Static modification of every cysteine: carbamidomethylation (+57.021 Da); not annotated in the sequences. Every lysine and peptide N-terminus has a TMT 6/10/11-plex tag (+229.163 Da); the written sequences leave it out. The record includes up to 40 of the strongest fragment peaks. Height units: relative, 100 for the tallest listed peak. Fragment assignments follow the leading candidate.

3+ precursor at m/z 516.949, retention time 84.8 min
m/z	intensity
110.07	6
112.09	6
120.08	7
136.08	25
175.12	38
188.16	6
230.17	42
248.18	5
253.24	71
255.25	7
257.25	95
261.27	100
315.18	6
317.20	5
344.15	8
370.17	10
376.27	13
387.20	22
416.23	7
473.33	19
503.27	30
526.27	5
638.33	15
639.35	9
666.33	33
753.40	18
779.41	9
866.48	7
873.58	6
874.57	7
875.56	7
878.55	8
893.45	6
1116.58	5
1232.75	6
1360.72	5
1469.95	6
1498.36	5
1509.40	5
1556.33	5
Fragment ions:
imm(R-NH3) 112.09
imm(Y) 136.08
y1 175.12
whole tag 230.17
y3-NH3 370.17
y3 387.20
b2 416.23
b3 503.27
y4-NH3 526.27
a4 638.33
y5-NH3 639.35
b4 666.33
y6-NH3 753.40
b5 779.41
y7-NH3 866.48
b6 893.45
y9-NH3 1116.58
Best candidate: GESYLNLRPDR [secure, 99%]
Mods: only the fixed ones; Intensity explained: 41%; Bonds covered: 7 of 10; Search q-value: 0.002; Protein match: Aconitate hydratase, mitochondrial (MGAL_10B008954, A0A8B6CGZ3); Residues: 87-97; Measured neutral mass: 1547.825 Da

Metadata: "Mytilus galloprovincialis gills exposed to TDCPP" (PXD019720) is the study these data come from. Sample: Mytilus galloprovincialis. Sample details: run type: fraction series; material: gills; mixed conditions: control, solvent control (acetone) and TDCPP 10 µg/L at 7 and 28 days; extract: high pH reversed-phase peptide fraction; fraction: fraction 7. Digested with trypsin. For these measurements the instrument was LTQ Orbitrap Elite.